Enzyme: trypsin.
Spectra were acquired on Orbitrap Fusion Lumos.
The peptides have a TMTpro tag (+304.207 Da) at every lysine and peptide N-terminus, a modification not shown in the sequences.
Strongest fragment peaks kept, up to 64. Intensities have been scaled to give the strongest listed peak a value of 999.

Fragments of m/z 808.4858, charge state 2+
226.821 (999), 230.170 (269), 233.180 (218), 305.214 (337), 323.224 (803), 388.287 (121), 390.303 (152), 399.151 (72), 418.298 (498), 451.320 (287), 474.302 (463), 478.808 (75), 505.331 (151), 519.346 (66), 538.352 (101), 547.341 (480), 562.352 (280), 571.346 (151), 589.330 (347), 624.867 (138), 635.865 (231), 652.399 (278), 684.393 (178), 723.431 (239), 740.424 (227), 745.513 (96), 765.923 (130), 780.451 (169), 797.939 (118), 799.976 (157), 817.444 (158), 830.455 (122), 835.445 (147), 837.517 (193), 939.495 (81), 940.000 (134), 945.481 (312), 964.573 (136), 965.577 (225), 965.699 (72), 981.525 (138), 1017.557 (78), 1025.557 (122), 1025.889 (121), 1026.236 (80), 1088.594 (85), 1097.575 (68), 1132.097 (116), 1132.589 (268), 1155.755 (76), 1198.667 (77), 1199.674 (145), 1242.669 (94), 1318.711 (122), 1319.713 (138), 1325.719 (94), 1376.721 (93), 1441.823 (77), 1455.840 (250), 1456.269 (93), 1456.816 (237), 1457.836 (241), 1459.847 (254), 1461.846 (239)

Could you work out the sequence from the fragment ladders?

Precursor (2+) at m/z 808.4858: neutral mass 1614.957 Da.

Starting from water plus a proton (19.018), the y series reads from the C-terminus:
y1 451.320: +432.302 = K(+304.21)
y2 538.352: +87.032 = S
y4 780.451: +242.099 = a gap (could be N + Q, in either order)
y(n) 1198.667: +418.216 = an open gap
Last y -> MH+ (whole peptide): 417.30 = L/I with the terminal +304.21

Start at 1.007 (a proton) and follow the b series from the N-terminus:
b1 418.298: +417.291 = L/I with the terminal +304.21
b2 505.331: +87.033 = S
b3 652.399: +147.068 = F
b4 723.431: +71.032 = A
b6 964.573: +241.142 = a gap (could be L/I + Q, in either order)
Subtracting water and the last b ion from MH+: 633.38 = an open gap

Between the cleavages of b 723.431 and y 780.451, by the precursor mass: 113.09 = L/I
Between the cleavages of b 964.573 and y 780.451, by the precursor mass: 128.05 = Q
Between the cleavages of b 964.573 and y 538.352, by the precursor mass: 114.05 = N

Result: LSFALQNSK, 1614.959 Da (calculated). Caveat: nothing in these steps tells L from I.

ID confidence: 99%
Marked peaks: 305.214: whole tag | 390.303: a1 | 418.298: b1 | 451.320: y1 | 505.331: b2 | 538.352: y2 | 652.399: b3 | 723.431: b4 | 780.451: y4 | 799.976: prec-NH3²⁺ | 964.573: b6 | 1198.667: y8